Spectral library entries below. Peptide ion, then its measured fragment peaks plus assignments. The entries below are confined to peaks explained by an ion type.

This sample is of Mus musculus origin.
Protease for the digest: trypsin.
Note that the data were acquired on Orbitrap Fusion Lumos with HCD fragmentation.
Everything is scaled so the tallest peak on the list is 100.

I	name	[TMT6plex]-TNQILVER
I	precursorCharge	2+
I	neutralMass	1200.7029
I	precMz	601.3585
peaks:
Mz=573.319 rel=100 label=b(3)
Mz=686.403 rel=94 label=b(4)
Mz=175.119 rel=86 label=y(1)
Mz=799.487 rel=84 label=b(5)
Mz=230.170 rel=48 label=tag ion
Mz=898.555 rel=31 label=b(6)
Mz=871.499 rel=29 label=y(7)
Mz=658.409 rel=21 label=a(4)
Mz=1027.594 rel=18 label=b(7)
Mz=545.324 rel=17 label=a(3)
Mz=331.218 rel=16 label=b(1)
Mz=592.846 rel=15 label=precursor-NH3++
Mz=516.313 rel=15 label=y(4)
Mz=445.261 rel=14 label=b(2)
Mz=592.354 rel=12 label=precursor-H2O++
Mz=287.135 rel=11 label=y(2)-NH3
Mz=158.092 rel=10 label=y(1)-NH3
Mz=629.398 rel=10 label=y(5)
Mz=243.109 rel=10 label=int NQ
Mz=304.162 rel=9 label=y(2)
Mz=356.193 rel=9 label=int NQI
Mz=303.223 rel=9 label=a(1)
Mz=757.456 rel=8 label=y(6)
Mz=386.204 rel=8 label=y(3)-NH3
Mz=771.492 rel=8 label=a(5)
Mz=854.471 rel=7 label=y(7)-NH3
Mz=229.118 rel=6 label=int VE
Mz=669.377 rel=5 label=b(4)-NH3
Mz=870.561 rel=5 label=a(6)
Mz=201.123 rel=4 label=int VE-CO
Mz=403.230 rel=4 label=y(3)
Mz=782.460 rel=4 label=b(5)-NH3
Mz=417.266 rel=4 label=a(2)
//
Certainty: secure

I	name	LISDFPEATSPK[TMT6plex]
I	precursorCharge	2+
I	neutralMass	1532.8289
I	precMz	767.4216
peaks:
Mz=473.329 rel=100 label=y(2)
Mz=958.540 rel=71 label=y(7)
Mz=199.180 rel=36 label=a(2)
Mz=732.445 rel=36 label=y(5)
Mz=560.361 rel=32 label=y(3)
Mz=661.408 rel=31 label=y(4)
Mz=120.081 rel=23 label=immonium F
Mz=227.175 rel=21 label=b(2)
Mz=376.276 rel=20 label=y(1)
Mz=230.170 rel=20 label=tag ion
Mz=227.103 rel=18 label=int PE
Mz=298.140 rel=17 label=int PEA
Mz=350.135 rel=16 label=int SDF
Mz=861.487 rel=16 label=y(6)
Mz=199.108 rel=8 label=int PE-CO
Mz=463.219 rel=7 label=int ISDF
Mz=940.529 rel=6 label=y(7)-H2O
Mz=1105.610 rel=6 label=y(8)
Mz=843.478 rel=6 label=y(6)-H2O
Mz=479.774 rel=5 label=y(7)++
Mz=411.224 rel=5 label=b(4)-H2O
Mz=203.066 rel=5 label=int SD
Mz=316.150 rel=5 label=int ISD
Mz=429.235 rel=5 label=b(4)
Mz=542.350 rel=5 label=y(3)-H2O
Mz=714.435 rel=4 label=y(5)-H2O
Mz=1307.660 rel=4 label=y(10)
Mz=399.187 rel=3 label=int PEAT
Mz=357.177 rel=3 label=int ATSP
Mz=445.208 rel=3 label=int FPEA
//
Certainty: secure